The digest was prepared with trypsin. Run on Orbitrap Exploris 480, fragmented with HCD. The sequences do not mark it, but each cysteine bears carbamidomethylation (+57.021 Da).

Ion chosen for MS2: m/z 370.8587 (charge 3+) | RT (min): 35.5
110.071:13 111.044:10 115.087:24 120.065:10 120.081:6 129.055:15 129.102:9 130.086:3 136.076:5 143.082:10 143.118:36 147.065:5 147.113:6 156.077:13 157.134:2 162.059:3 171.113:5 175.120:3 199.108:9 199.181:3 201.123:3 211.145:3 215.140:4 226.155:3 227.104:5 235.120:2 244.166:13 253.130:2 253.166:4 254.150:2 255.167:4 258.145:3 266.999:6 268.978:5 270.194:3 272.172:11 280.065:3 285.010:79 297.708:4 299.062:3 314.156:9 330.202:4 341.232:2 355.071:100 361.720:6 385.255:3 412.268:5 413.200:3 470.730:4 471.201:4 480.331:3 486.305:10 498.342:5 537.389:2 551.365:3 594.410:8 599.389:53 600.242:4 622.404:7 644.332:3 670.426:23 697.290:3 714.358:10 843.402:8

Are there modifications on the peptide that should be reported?
Negative.

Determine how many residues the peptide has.
The peptide has 10 residues.

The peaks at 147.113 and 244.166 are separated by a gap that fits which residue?
A difference of 97.053 is observed; it matches proline (P), residue mass 97.053.

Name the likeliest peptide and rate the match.
- GLPEGFEHPK	secure, 99%

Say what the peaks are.
110.071 -> imm. H, 120.081 -> imm. F, 129.102 -> y1-H2O, 130.086 -> y1-NH3, 143.118 -> a2, 147.113 -> y1, 171.113 -> b2, 226.155 -> y2-H2O, 244.166 -> y2, 314.156 -> y8(3+), 413.200 -> y7-H2O(2+), 470.730 -> y8(2+), 714.358 -> y6, 843.402 -> y7